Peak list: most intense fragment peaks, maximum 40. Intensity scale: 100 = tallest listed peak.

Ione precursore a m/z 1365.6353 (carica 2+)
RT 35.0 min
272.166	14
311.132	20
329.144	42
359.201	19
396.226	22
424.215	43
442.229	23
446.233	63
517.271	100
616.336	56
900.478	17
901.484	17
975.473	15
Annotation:
mz,ion
272.166,y2
359.201,y3
446.233,y4
517.271,y5
616.336,y6
900.478,y9
329.144,b4
442.229,b5
975.473,b10
311.132,b4-H2O
424.215,b5-H2O
901.484,y9 isotope
Proposed peptide: EAGAIVTDFAGGTDYM[+15.9949]QSGNIVASSPR (confidence 0.90)
Formula: C115H180N32O43S | Calculated mass: 2729.2603 Da | Error: -1.5 ppm | Bond coverage: 9 of 26 | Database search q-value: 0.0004 | Protein: Nus factor SuhB (VC_0745, Q9KTY5) | Organism: Vibrio cholerae | Precursor neutral mass: 2729.256 Da

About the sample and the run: Sample source (organism): Vibrio cholerae O1 biovar El Tor str. N16961. Peptides were produced with trypsin as the protease. Peptides were fragmented with HCD and the spectra were recorded on Q Exactive Plus.